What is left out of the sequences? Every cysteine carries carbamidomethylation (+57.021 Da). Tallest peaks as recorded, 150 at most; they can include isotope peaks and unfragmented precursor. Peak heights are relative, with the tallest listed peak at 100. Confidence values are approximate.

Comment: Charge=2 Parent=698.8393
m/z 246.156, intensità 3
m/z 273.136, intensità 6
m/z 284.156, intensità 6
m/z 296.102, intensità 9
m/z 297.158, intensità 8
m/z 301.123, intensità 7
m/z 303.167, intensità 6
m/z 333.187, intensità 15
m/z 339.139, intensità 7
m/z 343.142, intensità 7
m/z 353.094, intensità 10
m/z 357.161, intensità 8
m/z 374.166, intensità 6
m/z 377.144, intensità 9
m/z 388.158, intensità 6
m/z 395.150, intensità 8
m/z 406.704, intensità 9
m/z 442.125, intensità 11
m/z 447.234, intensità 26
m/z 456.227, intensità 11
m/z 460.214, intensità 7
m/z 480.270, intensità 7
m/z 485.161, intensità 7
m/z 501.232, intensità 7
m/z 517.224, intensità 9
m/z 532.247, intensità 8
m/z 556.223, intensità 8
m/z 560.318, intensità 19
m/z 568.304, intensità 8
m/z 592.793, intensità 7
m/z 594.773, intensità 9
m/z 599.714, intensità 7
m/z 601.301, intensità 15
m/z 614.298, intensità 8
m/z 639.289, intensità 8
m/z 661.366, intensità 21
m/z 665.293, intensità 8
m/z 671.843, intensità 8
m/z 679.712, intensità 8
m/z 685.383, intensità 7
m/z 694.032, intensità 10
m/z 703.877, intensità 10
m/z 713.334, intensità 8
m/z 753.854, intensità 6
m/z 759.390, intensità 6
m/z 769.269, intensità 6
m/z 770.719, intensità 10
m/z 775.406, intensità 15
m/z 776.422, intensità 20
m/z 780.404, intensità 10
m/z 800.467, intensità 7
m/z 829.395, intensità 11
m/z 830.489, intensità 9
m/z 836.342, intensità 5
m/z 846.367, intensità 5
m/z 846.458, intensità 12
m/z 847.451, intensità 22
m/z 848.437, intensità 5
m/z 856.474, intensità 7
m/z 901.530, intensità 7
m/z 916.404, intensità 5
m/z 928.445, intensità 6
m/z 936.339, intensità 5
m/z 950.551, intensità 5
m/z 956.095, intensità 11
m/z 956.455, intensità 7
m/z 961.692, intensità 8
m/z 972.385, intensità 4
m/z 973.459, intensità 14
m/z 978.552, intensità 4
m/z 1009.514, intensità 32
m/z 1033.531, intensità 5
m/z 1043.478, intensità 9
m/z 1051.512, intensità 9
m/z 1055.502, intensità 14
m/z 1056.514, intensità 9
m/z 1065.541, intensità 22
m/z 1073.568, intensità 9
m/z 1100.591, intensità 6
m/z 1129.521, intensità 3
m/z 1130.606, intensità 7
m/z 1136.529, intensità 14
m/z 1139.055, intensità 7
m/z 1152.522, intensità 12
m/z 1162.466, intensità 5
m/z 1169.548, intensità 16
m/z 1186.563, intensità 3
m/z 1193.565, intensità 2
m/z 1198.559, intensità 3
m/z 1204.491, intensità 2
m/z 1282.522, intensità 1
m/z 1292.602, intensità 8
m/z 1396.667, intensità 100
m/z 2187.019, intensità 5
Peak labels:
333.19,y2
388.16,b3
447.23,y3
560.32,y4
661.37,y5
775.41,y6
846.46,y7
1009.51,y8
1152.52,y9-17
1169.55,y9
1396.67,precursor
What it could be: {"NLCYANTINWK": "near certain"}
Modified residues: only the fixed ones | Elemental formula: C62H93N17O18S | Precursor error: +2.5 ppm | Intensity explained: 29% | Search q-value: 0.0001 | From protein: Epidermal growth factor receptor (EGFR, P00533) | Location: 468-478

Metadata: The origin of the sample is Homo sapiens. Digestion was done with trypsin. Tandem mass spectra were obtained on timsTOF Pro. Peaks come from MaxQuant's processed lists, in which most multiply charged fragments are given as 1+.